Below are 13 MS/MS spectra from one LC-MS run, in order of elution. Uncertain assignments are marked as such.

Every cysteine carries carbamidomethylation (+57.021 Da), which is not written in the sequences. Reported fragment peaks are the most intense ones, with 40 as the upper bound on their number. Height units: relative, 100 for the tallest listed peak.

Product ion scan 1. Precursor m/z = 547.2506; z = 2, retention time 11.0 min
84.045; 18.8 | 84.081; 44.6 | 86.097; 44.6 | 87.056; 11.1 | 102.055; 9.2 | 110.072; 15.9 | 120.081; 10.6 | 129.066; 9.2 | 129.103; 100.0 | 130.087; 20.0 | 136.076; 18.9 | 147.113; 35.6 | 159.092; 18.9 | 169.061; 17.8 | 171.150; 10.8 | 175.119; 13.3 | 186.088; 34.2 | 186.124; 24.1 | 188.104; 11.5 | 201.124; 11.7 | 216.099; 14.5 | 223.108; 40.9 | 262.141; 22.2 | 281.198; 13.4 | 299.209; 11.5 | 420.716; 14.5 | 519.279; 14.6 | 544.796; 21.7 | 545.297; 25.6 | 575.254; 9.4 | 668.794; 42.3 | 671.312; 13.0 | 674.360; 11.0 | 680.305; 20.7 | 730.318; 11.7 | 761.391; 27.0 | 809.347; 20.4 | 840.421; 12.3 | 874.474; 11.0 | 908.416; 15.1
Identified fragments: 84.045 [immonium E-H2O] | 102.055 [immonium E] | 169.061 [b2-NH3] | 175.119 [y1] | 186.088 [b2] | 680.305 [y6] | 809.347 [y7] | 908.416 [y8]
Candidate: GQVEGMETSR
Conf.: fairly high
Modifications: none
Elemental formula: C42H72N14O18S
Calculated monoisotopic mass: 1092.4870 Da
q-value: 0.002
Order taken from the database: G1-Q2, G5-S9

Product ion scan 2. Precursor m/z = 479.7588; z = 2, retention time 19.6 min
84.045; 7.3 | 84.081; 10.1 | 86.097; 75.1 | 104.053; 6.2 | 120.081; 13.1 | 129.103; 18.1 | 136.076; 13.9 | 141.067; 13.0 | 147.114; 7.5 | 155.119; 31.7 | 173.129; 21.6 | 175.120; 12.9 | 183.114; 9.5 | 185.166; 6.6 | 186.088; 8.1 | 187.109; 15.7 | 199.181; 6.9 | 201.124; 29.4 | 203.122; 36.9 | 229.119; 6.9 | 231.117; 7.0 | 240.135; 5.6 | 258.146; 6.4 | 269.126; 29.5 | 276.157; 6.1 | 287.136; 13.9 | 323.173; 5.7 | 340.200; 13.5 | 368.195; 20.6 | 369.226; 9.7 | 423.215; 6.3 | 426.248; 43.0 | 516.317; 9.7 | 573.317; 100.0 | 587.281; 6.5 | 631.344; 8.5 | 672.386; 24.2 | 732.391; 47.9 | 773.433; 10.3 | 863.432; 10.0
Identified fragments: no assignments
Candidate: no peptide assigned

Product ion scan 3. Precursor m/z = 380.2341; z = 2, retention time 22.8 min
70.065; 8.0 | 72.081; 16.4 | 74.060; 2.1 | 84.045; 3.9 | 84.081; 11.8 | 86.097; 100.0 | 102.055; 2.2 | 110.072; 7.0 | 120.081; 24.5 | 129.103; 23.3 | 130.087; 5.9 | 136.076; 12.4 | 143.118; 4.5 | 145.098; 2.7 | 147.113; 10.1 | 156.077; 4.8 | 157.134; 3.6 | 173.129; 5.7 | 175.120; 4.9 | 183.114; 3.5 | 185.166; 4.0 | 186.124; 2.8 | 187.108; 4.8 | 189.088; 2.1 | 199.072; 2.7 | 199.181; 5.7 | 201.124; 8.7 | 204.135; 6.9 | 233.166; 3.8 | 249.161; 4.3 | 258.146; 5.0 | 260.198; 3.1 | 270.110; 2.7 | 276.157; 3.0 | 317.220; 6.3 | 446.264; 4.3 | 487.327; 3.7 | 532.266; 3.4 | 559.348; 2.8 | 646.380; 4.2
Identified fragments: no assignments
Candidate: no confident match

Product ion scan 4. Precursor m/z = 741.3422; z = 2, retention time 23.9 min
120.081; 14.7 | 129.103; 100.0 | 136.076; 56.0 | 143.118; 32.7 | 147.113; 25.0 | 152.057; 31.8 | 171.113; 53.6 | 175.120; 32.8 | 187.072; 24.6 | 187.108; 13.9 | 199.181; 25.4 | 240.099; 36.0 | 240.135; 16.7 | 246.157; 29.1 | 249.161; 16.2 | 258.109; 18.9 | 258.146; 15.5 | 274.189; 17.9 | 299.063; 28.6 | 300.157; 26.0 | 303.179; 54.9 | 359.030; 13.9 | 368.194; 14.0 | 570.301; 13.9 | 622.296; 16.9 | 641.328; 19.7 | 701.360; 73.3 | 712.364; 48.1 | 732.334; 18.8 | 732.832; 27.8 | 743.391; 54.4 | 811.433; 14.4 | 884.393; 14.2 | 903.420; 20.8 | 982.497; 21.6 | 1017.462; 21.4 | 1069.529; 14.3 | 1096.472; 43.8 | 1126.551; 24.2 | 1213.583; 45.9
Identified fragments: 120.081 [immonium F] | 129.103 [y1-H2O] | 147.113 [y1] | 258.146 [y2-NH3] | 701.360 [y7-H2O] | 732.334 [prec-H2O++] | 732.832 [prec-NH3++]
Candidate: EELDEFAASSQQK
Conf.: low
Probable second peptide in the scan: VAVSGSGNVATYTTR (2+), giving 171.113 [b2] | 175.120 [y1] | 641.328 [y5] | 712.364 [y6] | 811.433 [y7] | 982.497 [y9] | 1069.529 [y10] | 1126.551 [y11] | 1213.583 [y12]

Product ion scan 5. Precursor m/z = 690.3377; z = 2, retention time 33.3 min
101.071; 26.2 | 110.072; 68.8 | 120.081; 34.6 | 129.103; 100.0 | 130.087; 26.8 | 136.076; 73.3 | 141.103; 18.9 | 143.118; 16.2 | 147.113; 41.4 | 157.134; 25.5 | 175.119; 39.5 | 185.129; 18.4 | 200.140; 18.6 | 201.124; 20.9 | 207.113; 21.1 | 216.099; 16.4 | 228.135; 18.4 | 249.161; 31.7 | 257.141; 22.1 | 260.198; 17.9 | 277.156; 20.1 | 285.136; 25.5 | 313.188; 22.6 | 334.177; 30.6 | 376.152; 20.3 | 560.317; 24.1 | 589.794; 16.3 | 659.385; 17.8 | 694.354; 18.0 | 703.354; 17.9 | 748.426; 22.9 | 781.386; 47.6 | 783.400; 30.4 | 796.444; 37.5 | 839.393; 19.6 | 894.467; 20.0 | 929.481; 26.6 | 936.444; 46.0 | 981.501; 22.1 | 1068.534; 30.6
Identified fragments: no assignments
Candidate: unassigned
Seems to contain ions of: LAQSSLSAATFER (2+), giving 175.119 [y1] | 185.129 [b2] | 313.188 [b3] | 694.354 [y6] | 781.386 [y7] | 894.467 [y8] | 981.501 [y9] | 1068.534 [y10]

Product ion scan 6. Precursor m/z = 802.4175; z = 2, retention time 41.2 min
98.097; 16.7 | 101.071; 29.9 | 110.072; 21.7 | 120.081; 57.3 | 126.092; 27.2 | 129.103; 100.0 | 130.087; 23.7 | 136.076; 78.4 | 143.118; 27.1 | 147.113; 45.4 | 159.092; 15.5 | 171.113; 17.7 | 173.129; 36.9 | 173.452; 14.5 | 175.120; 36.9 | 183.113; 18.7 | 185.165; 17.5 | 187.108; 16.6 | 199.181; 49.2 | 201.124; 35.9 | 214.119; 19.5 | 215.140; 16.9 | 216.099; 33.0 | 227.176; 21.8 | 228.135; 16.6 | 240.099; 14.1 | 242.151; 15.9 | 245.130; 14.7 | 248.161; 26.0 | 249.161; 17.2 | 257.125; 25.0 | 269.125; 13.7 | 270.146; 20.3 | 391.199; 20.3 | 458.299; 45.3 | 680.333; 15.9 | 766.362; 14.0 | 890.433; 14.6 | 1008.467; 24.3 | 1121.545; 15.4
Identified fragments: 101.071 [immonium Q] | 129.103 [y1-H2O] | 130.087 [y1-NH3] | 147.113 [y1] | 199.181 [a2] | 227.176 [b2] | 248.161 [y2] | 680.333 [y11-H2O++] | 766.362 [y6] | 1008.467 [y8] | 1121.545 [y9]
Candidate: LIQQLNQMQQMTK
Conf.: fairly high
Modifications: none
Elemental formula: C67H118N20O21S2
Calculated monoisotopic mass: 1602.8222 Da
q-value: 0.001
Order taken from the database: N6-Q7, M8-M11

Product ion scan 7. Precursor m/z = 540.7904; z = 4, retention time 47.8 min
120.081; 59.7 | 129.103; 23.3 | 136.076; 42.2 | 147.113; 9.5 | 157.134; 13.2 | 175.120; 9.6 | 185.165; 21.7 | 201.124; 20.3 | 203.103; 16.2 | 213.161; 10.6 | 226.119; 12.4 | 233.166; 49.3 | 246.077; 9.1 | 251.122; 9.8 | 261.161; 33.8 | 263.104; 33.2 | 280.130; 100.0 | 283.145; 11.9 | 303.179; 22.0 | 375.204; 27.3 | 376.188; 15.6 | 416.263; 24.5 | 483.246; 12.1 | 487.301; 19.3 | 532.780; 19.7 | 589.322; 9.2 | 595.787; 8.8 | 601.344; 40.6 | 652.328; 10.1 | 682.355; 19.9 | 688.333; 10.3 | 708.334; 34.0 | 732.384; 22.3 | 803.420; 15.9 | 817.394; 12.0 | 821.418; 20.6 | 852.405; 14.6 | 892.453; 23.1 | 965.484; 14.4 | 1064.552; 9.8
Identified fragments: no assignments
Candidate: unassigned

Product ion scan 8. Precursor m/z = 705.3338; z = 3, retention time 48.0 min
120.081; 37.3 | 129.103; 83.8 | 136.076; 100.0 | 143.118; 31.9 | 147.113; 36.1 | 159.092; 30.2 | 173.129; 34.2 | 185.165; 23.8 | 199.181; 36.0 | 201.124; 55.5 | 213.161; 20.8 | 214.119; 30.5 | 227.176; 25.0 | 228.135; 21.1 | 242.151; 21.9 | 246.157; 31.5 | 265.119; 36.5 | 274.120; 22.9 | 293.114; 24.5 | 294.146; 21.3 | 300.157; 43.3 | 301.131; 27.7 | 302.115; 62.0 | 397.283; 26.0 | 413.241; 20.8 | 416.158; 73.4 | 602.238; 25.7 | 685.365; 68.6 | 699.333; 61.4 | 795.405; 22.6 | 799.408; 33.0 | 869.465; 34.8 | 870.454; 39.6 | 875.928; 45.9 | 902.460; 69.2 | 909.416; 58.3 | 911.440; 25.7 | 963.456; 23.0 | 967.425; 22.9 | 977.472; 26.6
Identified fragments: 129.103 [y1-H2O] | 136.076 [immonium Y] | 147.113 [y1] | 159.092 [immonium W] | 265.119 [a2] | 293.114 [b2] | 300.157 [int AVE] | 699.333 [prec-H2O+++] | 795.405 [y6] | 875.928 [y14++] | 911.440 [y15++]
Candidate: EYAPKGEDWDKAVEYWK
Conf.: medium

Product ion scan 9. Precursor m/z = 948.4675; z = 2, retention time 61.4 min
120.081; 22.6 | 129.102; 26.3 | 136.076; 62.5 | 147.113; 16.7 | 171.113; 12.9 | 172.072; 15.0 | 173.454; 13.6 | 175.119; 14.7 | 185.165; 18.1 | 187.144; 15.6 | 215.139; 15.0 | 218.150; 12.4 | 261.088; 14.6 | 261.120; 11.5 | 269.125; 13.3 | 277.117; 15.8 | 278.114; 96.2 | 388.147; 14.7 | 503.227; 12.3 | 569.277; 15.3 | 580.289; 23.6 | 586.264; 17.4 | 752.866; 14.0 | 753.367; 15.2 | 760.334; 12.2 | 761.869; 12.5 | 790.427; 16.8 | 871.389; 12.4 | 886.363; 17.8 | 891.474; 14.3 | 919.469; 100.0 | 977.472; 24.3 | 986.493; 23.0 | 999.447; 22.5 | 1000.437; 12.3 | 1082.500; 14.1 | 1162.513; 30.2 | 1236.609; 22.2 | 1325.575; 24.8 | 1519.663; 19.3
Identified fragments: no assignments
Candidate: unknown

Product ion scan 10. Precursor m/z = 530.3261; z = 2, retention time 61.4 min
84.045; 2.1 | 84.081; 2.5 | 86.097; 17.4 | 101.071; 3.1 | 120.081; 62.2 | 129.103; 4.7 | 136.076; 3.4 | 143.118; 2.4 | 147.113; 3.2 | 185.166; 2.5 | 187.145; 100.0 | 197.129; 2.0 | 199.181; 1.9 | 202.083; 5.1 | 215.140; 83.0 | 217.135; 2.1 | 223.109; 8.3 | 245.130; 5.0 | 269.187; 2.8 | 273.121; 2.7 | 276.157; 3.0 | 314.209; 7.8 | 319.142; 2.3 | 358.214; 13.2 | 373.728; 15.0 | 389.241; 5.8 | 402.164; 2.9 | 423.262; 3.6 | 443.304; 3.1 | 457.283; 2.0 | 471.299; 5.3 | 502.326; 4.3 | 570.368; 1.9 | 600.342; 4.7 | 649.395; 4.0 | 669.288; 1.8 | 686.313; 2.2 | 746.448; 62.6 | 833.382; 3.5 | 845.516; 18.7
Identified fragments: 84.045 [immonium E-H2O] | 84.081 [immonium K-NH3] | 86.097 [immonium L/I] | 120.081 [immonium F] | 129.103 [y1-H2O] | 147.113 [y1] | 187.145 [a2] | 197.129 [b2-H2O] | 215.140 [b2] | 217.135 [int PF-CO] | 245.130 [int PF] | 276.157 [y2] | 314.209 [b3] | 358.214 [int PFL] | 373.728 [y6++] | 389.241 [y3] | 423.262 [y7++] | 457.283 [int LVPF] | 471.299 [int PFLI] | 502.326 [y4] | 600.342 [int PFLIE] | 649.395 [y5] | 746.448 [y6] | 845.516 [y7]
Candidate: TLVPFLIEK
Conf.: high
Modifications: none
Elemental formula: C52H86N10O13
Calculated monoisotopic mass: 1058.6376 Da
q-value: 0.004
Order taken from the database: T1-L2

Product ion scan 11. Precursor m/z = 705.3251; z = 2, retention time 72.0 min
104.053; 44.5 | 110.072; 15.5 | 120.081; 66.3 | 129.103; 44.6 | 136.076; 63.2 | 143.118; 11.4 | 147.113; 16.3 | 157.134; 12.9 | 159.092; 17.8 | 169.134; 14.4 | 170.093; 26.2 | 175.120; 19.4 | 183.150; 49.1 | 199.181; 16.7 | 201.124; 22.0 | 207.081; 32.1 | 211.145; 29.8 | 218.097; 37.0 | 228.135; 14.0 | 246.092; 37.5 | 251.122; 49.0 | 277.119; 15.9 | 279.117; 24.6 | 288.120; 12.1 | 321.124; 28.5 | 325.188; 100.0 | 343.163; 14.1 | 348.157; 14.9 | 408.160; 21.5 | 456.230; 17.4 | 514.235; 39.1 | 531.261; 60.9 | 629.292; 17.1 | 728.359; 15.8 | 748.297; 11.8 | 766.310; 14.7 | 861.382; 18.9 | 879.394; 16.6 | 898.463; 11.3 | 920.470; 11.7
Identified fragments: no assignments
Candidate: unidentified

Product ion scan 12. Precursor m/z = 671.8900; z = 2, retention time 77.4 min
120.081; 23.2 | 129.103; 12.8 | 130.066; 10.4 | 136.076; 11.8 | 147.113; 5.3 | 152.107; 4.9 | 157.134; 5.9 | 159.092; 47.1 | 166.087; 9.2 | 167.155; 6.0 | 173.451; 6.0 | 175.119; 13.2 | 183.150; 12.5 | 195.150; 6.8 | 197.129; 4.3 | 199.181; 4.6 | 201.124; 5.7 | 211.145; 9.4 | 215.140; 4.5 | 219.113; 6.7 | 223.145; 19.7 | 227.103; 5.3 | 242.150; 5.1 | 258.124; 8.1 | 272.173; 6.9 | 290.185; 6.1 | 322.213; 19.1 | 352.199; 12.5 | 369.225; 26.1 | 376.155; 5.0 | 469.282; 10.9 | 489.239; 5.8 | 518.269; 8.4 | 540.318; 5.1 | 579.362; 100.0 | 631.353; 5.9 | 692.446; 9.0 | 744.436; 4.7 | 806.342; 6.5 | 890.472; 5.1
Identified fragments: no assignments
Candidate: unassigned

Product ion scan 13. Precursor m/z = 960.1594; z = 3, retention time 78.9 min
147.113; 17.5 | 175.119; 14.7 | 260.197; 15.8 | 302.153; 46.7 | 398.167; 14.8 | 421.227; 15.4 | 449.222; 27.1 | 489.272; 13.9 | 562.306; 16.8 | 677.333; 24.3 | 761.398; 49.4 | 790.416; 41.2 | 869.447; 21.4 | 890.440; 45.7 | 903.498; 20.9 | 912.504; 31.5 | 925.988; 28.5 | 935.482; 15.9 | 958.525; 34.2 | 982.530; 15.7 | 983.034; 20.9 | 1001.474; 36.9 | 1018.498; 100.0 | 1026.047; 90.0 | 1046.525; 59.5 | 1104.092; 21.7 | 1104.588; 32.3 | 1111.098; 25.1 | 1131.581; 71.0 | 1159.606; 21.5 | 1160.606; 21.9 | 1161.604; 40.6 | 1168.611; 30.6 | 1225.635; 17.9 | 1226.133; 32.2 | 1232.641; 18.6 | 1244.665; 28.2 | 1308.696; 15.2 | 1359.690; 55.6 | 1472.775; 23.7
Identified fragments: no assignments
Candidate: unidentified

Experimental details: Proteomic stable isotope probing was used to identify active members of mouse cecal microbiota that assimilate carbon from glucose. Cecal microbiota were incubated anaerobically in deoxygenated M9 medium with 100% U-13C glucose, and proteins were analysed by metaproteomics to measure 13C incorporation. Conditions of this sample: organism: mouse cecal microbiota; treatment: 100% U-13C glucose labelling; medium: deoxygenated M9 medium with 0.3 g/L sodium thioglycolate; setting: anaerobic incubation. Peptides were produced with trypsin as the protease. Setup: Orbitrap Fusion Lumos, HCD.